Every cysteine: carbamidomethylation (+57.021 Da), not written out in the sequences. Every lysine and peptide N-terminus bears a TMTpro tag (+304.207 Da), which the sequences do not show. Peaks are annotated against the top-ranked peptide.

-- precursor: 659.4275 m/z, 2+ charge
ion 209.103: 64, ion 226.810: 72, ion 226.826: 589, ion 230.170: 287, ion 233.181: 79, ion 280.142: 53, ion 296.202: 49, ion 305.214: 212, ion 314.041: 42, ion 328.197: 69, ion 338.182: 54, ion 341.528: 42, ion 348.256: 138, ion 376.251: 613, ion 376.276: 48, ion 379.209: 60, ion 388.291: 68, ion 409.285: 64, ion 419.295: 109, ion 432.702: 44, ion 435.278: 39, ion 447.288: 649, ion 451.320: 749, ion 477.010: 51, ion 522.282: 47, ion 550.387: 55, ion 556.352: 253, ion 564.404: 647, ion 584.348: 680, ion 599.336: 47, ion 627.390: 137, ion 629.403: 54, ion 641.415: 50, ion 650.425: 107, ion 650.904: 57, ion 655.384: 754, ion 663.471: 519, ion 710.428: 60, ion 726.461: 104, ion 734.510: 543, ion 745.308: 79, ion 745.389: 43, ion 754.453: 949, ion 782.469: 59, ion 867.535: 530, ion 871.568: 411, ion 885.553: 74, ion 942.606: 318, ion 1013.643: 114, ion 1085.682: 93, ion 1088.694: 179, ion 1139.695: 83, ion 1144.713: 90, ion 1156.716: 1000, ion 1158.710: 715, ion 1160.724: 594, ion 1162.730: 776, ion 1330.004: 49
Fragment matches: 209.10 internal AH, 280.14 internal AHA, 305.21 whole tag, 328.20 b4++, 348.26 a1, 376.25 b1, 379.21 internal AHAV, 419.30 a2, 447.29 b2, 451.32 y1, 556.35 a3, 564.40 y2, 584.35 b3, 627.39 a4, 650.43 precursor-H2O++, 655.38 b4, 663.47 y3, 726.46 a5, 734.51 y4, 754.45 b5, 867.54 b6, 871.57 y5, 942.61 y6
First choice: AAHAVLK (99%)
Mods: only the fixed ones
Elemental formula: C48[13C]14H106N12[15N]4O14
Neutral mass: 1316.840 Da
Residues the ladder does not order: none

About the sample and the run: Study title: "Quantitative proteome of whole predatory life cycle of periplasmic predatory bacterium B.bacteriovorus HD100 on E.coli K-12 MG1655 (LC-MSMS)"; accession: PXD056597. The sample originates from Bdellovibrio bacteriovorus HD100. Conditions of this sample: strain: HD100 and K-12 MG1655; material: cell pellet; genotype: wild type; medium: Ca/HEPES buffer. Protein digestion was performed with trypsin. Measurements were performed with Orbitrap Fusion Lumos as the instrument.